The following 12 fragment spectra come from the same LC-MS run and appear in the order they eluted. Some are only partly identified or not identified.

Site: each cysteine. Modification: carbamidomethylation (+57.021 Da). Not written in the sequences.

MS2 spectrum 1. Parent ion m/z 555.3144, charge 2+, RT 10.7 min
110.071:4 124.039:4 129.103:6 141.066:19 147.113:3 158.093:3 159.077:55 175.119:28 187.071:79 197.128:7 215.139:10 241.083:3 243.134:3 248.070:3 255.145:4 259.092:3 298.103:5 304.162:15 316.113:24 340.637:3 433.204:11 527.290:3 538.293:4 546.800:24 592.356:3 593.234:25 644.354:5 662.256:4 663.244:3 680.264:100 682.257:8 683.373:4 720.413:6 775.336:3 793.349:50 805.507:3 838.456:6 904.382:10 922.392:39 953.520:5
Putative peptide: RYNYLKPR
Est. probability: 0.90
Molecular formula: C51H80N16O12
Theoretical neutral mass: 1108.6142 Da
Precursor error: +0.1 ppm
Matched intensity: 12%
Annotation: y1 = 175.119, parent-NH3 2+ = 546.800, b6 = 838.456, y7 = 953.520, y2-NH3 = 255.145, y1-NH3 = 158.093
Likely interfering peptide: GEELSCEER [z=2] - b2 = 187.071, y2 = 304.162, b3 = 316.113, y3 = 433.204, y4 = 593.234, y5 = 680.264, y6 = 793.349, y7 = 922.392

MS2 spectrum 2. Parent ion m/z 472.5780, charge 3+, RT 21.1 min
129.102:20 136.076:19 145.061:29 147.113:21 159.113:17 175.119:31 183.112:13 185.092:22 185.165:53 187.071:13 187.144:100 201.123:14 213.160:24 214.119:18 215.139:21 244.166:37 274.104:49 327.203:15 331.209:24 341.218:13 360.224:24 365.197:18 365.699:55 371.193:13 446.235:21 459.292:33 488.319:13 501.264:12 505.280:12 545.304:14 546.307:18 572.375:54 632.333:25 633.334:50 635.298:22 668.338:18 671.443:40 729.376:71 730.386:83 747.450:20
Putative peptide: KAFTGYLGTDQSK
Est. probability: 0.90
Molecular formula: C63H98N16O21
Theoretical neutral mass: 1414.7092 Da
Precursor error: +2.1 ppm
Matched intensity: 18%
Taxon: Bos taurus
Annotation: y7-H2O = 730.386, y6 = 635.298, y1 = 147.113, y1-H2O = 129.102, imm. Y = 136.076, b6 = 668.338, b2-NH3 = 183.112, b5 = 505.280

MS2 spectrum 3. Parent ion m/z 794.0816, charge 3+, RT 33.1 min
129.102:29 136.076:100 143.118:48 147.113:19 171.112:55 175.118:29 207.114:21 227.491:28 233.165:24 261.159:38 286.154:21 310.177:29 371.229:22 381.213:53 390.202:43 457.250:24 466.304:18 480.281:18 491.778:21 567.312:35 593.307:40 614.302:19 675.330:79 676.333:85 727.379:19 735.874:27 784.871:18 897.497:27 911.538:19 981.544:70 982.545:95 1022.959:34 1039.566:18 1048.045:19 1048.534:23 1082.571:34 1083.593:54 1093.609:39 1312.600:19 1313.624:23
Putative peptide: VWNSSLQTNKEPVGILTSNHR
Est. probability: 0.90
Molecular formula: C103H166N32O33
Theoretical neutral mass: 2379.2295 Da
Precursor error: -2.7 ppm
Matched intensity: 10%
Taxon: Bos taurus
Annotation: y10 = 1093.609, y1 = 175.118, b2 = 286.154, y6 = 727.379, y5 = 614.302, y19 2+ = 1048.045

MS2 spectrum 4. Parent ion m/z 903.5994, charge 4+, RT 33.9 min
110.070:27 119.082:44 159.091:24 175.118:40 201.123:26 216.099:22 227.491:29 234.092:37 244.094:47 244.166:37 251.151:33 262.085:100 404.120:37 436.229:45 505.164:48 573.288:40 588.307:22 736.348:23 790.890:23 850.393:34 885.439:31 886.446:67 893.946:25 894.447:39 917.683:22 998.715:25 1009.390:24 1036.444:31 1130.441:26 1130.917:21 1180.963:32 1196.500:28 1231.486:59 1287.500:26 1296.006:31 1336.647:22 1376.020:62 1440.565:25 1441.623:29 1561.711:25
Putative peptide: TCQDINECETTNECREDEMCWNYHGGFR
Est. probability: 0.99
Molecular formula: C144H211N45O55S5
Theoretical neutral mass: 3610.3701 Da
Precursor error: -0.4 ppm
Matched intensity: 57%
Taxon: Bos taurus
Annotation: b2 = 262.085, y21 2+ = 1376.020, y19 2+ = 1231.486, internal-QD = 244.094, y4 = 436.229, y1 = 175.118, y5 = 573.288, internal-CQD = 404.120, a2 = 234.092, y7 = 850.393, y18 2+ = 1180.963, y20 2+ = 1296.006, y9 = 1196.500, imm. H = 110.070, y17 2+ = 1130.441, y20-NH3 2+ = 1287.500, y23 3+ = 998.715, imm. W = 159.091, y6 = 736.348, internal-TN = 216.099, y21 3+ = 917.683

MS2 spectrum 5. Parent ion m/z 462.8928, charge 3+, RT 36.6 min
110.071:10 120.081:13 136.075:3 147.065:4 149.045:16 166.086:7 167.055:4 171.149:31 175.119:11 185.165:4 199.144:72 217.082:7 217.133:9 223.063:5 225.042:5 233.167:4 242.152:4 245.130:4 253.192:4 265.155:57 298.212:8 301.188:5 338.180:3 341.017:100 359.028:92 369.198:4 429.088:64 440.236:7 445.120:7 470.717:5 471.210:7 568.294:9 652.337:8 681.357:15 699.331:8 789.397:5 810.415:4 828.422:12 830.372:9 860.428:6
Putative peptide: ESVLQMMQAGHR
Est. probability: 0.90
Molecular formula: C56H95N19O18S2
Theoretical neutral mass: 1385.6544 Da
Precursor error: +1.6 ppm
Matched intensity: 11%
Taxon: Bos taurus
Annotation: y1 = 175.119, imm. H = 110.071, y7 = 830.372, y5 = 568.294, y6 = 699.331, y4 = 440.236, b2 = 217.082, y8-NH3 2+ = 471.210, y3 = 369.198

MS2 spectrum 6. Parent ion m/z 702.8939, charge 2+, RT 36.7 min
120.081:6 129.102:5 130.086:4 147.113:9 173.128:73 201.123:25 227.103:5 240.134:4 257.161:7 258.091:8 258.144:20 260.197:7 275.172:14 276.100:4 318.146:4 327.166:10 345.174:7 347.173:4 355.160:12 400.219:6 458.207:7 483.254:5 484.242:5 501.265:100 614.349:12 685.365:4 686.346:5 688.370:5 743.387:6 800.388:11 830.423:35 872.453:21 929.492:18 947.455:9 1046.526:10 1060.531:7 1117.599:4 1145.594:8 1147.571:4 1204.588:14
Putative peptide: RATLENDFVVLK
Est. probability: 0.90
Molecular formula: C63H105N17O19
Theoretical neutral mass: 1403.7773 Da
Precursor error: -2.9 ppm
Matched intensity: 15%
Taxon: Bos taurus
Annotation: b7 = 800.388, b9 = 1046.526, y1 = 147.113, b8 = 947.455, b10 = 1145.594, y2 = 260.197, imm. F = 120.081, y1-H2O = 129.102, b6 = 685.365, a10 = 1117.599, y1-NH3 = 130.086

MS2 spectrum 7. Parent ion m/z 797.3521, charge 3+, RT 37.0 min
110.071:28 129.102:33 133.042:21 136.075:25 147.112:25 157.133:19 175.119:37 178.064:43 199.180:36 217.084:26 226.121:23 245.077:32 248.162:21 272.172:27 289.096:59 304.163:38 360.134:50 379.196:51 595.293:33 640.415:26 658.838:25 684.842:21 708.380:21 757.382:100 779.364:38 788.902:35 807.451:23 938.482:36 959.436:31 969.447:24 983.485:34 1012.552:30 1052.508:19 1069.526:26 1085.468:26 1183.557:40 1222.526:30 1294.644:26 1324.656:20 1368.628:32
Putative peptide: CQAIGAYYIQHTCFQDESAK
Est. probability: 0.90
Molecular formula: C103H152N28O34S2
Theoretical neutral mass: 2389.0467 Da
Precursor error: -5.1 ppm
Matched intensity: 25%
Taxon: Bos taurus
Annotation: b2 = 289.096, b3 = 360.134, y1-H2O = 129.102, y16 2+ = 959.436, y10 = 1222.526, imm. H = 110.071, y9 = 1085.468, imm. Y = 136.075, y1 = 147.112, a1 = 133.042

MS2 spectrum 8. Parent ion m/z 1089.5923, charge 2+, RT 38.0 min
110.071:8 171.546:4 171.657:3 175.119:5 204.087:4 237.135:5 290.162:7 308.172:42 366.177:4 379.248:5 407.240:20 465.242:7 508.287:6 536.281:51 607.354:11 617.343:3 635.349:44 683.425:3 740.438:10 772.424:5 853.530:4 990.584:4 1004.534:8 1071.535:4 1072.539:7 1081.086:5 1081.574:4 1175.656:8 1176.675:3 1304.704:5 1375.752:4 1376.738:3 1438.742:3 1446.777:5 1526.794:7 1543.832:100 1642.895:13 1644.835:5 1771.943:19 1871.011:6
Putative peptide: GIHVEVPAAEANHLGPLQVAR
Est. probability: 0.99
Molecular formula: C96H156N30O28
Theoretical neutral mass: 2177.1705 Da
Precursor error: -0.2 ppm
Matched intensity: 92%
Annotation: y15 = 1543.832, b5 = 536.281, b6 = 635.349, b3 = 308.172, b4 = 407.240, y17 = 1771.943, y16 = 1642.895, a6 = 607.354, y7 = 740.438, y11 = 1175.656, imm. H = 110.071, y19 2+ = 1004.534, y15-NH3 = 1526.794, b3-H2O = 290.162, internal-HVEV = 465.242, y18 = 1871.011, a5 = 508.287, y15 2+ = 772.424, y1 = 175.119, y14 = 1446.777, y12 = 1304.704, a4 = 379.248, internal-HV = 237.135, parent-NH3 2+ = 1081.086, y9 = 990.584, y8 = 853.530, y13 = 1375.752, internal-HVE = 366.177, b6-H2O = 617.343, y6 = 683.425, b14 = 1438.742

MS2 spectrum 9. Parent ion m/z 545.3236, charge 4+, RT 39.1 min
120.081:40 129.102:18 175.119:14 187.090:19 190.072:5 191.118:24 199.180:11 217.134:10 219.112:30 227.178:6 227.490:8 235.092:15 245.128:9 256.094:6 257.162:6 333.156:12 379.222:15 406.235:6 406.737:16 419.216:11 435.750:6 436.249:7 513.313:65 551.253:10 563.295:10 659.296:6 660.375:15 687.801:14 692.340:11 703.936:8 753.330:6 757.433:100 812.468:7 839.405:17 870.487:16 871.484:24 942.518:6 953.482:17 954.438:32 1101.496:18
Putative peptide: GGSDTLIKPVLVKPEGVLVEK
Est. probability: 0.60
Annotation: y1-H2O = 129.102, y8 = 870.487, y13 2+ = 703.936, y8 2+ = 435.750
Likely interfering peptide: FANPFPAAVR [z=2] - y1 = 175.119, b2 = 219.112, b3 = 333.156, y5 = 513.313, y7 = 757.433, y8 = 871.484, y9 = 942.518

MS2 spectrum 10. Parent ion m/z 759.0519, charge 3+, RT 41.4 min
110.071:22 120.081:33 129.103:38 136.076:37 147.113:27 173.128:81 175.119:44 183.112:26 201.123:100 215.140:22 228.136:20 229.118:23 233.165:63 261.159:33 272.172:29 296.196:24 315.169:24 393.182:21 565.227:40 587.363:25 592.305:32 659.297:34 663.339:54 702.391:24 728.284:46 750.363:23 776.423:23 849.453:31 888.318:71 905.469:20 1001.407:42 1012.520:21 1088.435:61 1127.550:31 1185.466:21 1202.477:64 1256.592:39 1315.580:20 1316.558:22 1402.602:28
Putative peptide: KQADLEKDELAEELASSVSGR
Est. probability: 0.90
Molecular formula: C94H159N27O38
Theoretical neutral mass: 2274.1339 Da
Precursor error: -0.0 ppm
Matched intensity: 16%
Taxon: Bos taurus
Annotation: y7 = 663.339, y1 = 175.119, b2-H2O 2+ = 120.081, y6 = 592.305, y8 = 776.423, b13 2+ = 750.363, y9 = 905.469

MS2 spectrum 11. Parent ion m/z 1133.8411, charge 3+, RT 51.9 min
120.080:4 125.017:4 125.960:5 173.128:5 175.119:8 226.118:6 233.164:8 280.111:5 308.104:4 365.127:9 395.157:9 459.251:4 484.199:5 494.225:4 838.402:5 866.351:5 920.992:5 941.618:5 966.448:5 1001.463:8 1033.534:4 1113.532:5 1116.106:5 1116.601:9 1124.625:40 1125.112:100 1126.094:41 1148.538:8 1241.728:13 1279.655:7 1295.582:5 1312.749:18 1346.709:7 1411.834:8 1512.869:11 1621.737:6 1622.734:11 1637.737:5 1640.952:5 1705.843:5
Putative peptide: LFPAGLDQTDMHGDSEYNIM[Oxidation]FGPDICGPGTK
Est. probability: 0.55
Annotation: y11 = 1148.538, y10 = 1001.463, a2 = 233.164, y12 = 1295.582, imm. F = 120.080, y5 = 459.251

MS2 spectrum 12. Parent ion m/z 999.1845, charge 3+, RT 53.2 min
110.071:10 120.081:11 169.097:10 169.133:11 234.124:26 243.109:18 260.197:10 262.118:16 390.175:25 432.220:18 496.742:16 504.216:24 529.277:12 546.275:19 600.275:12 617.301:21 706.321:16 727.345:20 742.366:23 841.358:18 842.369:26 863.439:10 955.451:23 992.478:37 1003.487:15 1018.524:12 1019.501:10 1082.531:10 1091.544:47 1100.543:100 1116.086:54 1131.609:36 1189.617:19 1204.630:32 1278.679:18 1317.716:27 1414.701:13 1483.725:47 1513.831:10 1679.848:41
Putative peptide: NFQNIFPPSATLHLSNIPPSISEDDLK with an M+1 precursor
Est. probability: 0.90
Molecular formula: C135H208N34O43
Theoretical neutral mass: 2993.5135 Da
Matched intensity: 43%
Annotation: y10 = 1100.543, y21 2+ = 1116.086, a2 = 234.124, b3 = 390.175, b4 = 504.216, b5 = 617.301, y22 2+ = 1189.617, internal-QN = 243.109, b2 = 262.118, y6 = 706.321, y9 = 1003.487, y13 = 1414.701, b5-NH3 = 600.275, imm. F = 120.081, imm. H = 110.071, y2 = 260.197, y10-H2O = 1082.531

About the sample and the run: The sample was sourced from Bos taurus. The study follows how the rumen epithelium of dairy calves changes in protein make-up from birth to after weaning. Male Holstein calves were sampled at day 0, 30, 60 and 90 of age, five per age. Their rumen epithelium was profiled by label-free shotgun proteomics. Sample conditions: strain: Holstein; material: rumen epithelium. The proteins had been digested by trypsin. Fragmentation was carried out by HCD, with Q Exactive HF as the instrument.